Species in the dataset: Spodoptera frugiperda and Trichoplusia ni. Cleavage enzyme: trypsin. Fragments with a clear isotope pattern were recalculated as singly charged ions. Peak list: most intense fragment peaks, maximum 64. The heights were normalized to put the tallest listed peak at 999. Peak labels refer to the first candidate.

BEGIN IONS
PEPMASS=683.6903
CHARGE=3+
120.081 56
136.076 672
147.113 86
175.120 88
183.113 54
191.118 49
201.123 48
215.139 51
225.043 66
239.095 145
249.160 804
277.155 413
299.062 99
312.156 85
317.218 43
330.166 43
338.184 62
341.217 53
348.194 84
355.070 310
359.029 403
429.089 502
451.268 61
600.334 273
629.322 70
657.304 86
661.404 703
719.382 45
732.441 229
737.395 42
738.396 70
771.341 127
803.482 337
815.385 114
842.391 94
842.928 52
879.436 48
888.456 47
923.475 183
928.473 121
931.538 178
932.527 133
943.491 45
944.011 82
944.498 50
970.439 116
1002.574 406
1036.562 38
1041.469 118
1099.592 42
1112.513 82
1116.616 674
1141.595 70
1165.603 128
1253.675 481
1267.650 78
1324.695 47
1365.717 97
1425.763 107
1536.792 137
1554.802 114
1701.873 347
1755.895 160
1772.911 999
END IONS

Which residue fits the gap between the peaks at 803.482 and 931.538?
The two peaks differ by 128.056; this matches glutamine (Q), residue mass 128.059.

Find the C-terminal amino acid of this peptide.
That is arginine (R).

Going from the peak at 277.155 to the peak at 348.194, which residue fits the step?
The spacing comes out at 71.039. That corresponds to alanine (A), residue mass 71.037.

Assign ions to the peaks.
ion	m/z
y1	175.120
y2	338.184
y3	451.268
y5	661.404
y6	732.441
y7	803.482
y8	931.538
y9	1002.574
y10	1116.616
y11	1253.675
y13	1425.763
y14	1554.802
y15	1701.873
y16	1772.911
b2	277.155
b3	348.194
y10-NH3	1099.592
y14-H2O	1536.792
y15-NH3(2+)	842.928
y16-NH3	1755.895
a2	249.160
imm(F)	120.081
imm(Y)	136.076

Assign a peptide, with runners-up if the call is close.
{"YLAFETAHNAQAAPIIYR": 0.99}

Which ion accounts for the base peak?
That peak, m/z 1772.911, is y16: the last 16 residues (AFETAHNAQAAPIIYR), charge 1+.

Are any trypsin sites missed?
No, none.

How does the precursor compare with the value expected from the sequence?
By calculation the m/z is 683.6899, which means an error of +0.5 ppm.